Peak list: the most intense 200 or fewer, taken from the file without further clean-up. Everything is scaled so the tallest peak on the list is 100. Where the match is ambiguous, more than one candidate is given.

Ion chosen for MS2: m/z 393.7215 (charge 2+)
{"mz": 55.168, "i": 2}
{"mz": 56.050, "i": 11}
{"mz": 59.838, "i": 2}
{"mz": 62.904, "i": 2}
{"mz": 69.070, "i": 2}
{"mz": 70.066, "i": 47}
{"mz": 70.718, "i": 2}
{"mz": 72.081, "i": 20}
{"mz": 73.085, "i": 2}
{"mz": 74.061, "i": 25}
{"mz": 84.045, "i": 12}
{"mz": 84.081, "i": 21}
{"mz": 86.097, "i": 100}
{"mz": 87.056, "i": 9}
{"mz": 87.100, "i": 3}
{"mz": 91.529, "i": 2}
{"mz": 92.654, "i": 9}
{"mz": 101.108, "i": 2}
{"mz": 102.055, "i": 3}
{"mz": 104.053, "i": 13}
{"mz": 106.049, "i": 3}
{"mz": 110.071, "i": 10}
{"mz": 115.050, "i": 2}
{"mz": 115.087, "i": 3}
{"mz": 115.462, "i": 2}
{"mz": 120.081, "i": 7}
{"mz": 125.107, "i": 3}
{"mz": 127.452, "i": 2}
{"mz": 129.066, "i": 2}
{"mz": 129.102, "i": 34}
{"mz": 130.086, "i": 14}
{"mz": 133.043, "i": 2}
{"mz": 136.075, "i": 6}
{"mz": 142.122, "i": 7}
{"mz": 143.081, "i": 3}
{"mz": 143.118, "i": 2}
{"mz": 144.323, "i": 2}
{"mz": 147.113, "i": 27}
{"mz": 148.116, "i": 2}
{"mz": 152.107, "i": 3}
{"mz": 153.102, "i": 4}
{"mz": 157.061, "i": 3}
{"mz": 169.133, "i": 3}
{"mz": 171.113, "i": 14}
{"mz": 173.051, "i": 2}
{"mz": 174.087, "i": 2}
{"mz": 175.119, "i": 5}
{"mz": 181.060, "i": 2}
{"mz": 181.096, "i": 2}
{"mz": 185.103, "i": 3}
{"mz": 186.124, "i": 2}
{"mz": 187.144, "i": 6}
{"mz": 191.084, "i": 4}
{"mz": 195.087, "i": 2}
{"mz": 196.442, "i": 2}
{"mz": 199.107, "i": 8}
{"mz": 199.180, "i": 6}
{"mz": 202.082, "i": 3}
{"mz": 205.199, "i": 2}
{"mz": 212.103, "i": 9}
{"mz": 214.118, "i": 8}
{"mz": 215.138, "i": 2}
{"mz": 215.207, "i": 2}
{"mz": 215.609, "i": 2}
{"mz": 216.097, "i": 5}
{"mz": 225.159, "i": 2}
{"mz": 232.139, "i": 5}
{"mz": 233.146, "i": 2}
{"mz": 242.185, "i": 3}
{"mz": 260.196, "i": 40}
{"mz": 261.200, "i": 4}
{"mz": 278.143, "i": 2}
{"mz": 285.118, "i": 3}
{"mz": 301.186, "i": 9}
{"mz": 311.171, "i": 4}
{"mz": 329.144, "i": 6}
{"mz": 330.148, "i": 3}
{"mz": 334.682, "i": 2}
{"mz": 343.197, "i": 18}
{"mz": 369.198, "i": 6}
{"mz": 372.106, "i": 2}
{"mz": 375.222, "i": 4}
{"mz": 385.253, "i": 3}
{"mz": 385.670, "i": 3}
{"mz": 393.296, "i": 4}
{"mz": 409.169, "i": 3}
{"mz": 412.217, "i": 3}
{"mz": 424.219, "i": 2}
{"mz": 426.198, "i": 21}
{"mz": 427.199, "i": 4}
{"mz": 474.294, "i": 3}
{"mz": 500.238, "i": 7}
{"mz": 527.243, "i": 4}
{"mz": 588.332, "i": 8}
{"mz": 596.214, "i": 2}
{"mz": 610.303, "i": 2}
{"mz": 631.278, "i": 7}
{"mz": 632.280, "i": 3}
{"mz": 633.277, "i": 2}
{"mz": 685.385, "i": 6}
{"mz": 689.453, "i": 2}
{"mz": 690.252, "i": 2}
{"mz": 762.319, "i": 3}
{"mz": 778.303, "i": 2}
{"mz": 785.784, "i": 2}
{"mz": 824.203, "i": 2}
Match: TPNVDIK
Assignment confidence: near certain
Modified residues: none | Theoretical neutral mass: 785.4283 Da | Bond coverage: 6 of 6 | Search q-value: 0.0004 | Protein: AHNAK nucleoprotein (AHNAK, A0A671VWS5) | Taxon: Sparus aurata | Measured neutral mass: 785.428 Da | Order taken from the database: none
Matched peaks: P immonium 70.07 | V immonium 72.08 | V immonium iso1 73.09 | a1 74.06 | K-NH3 immonium 84.08 | L/I immonium 86.10 | N immonium 87.06 | L/I immonium iso1 87.10 | K immonium 101.11 | y1-H2O 129.10 | y1-NH3 130.09 | y1 147.11 | y1 iso1 148.12 | a2 171.11 | b2-H2O 181.10 | internal NV-CO 186.12 | b2 199.11 | internal PN 212.10 | internal NV 214.12 | y2-H2O 242.19 | y2 260.20 | y2 iso1 261.20 | internal PNV 311.17 | internal NVD 329.14 | internal NVD iso1 330.15 | y6-NH3++ 334.68 | y6++ 343.20 | y3 375.22 | b4 412.22 | internal PNVD 426.20 | internal PNVD iso1 427.20 | y4 474.29 | b5 527.24 | y5 588.33 | y6 685.39

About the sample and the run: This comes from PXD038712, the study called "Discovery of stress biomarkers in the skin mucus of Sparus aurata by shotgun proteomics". The sample was taken from Sparus aurata. Recorded for this sample: material: skin mucus; treatment: hypoxia. Proteins were proteolysed with trypsin. Measured on Q Exactive.